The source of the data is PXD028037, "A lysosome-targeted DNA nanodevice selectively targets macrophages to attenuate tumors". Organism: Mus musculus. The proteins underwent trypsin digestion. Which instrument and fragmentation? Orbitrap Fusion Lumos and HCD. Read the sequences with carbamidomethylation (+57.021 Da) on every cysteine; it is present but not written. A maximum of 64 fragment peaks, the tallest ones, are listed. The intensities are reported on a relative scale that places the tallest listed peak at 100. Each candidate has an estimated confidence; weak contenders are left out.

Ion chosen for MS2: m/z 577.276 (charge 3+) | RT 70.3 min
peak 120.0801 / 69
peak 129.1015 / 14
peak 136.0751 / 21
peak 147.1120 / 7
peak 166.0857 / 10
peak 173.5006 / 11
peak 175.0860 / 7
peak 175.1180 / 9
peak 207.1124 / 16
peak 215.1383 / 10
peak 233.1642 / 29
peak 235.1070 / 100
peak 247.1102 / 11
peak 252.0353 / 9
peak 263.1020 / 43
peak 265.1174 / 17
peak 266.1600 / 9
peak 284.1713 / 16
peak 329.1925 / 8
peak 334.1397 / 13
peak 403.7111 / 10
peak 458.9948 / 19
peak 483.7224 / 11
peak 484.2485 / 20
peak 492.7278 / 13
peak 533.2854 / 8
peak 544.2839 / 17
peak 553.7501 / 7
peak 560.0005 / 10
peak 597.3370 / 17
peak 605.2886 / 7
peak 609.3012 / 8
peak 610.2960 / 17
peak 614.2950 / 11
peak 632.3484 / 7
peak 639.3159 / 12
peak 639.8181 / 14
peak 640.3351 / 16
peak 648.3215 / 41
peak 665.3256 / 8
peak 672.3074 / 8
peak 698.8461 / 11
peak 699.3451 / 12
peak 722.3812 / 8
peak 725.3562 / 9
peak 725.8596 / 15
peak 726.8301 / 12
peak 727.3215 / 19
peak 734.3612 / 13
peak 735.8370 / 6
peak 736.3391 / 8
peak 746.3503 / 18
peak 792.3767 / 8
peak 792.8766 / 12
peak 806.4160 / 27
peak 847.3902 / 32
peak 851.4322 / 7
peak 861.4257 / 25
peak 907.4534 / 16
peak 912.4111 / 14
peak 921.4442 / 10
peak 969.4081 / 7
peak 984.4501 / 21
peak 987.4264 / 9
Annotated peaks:
imm(F) 120.0801
y1 175.1180
internal TL 215.1383
a2 235.1070
b2 263.1020
y3 329.1925
b3 334.1397
y9-H2O²⁺ 483.7224
y9²⁺ 492.7278
y5 544.2839
y12-H2O²⁺ 639.3159
y12-H2O²⁺ M+1 639.8181
y12²⁺ 648.3215
y13²⁺ 698.8461
y13²⁺ M+1 699.3451
y14-H2O²⁺ 725.3562
y14-H2O²⁺ M+1 725.8596
y14²⁺ 734.3612
y7 746.3503
y8 847.3902
y9 984.4501
Match: DFATPTLHTSDQSPGR (almost certain, 99%)
Elemental formula: C73H112N22O27
Intensity explained: 48%
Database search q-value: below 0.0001
Species: Mus musculus
Precursor neutral mass: 1728.806 Da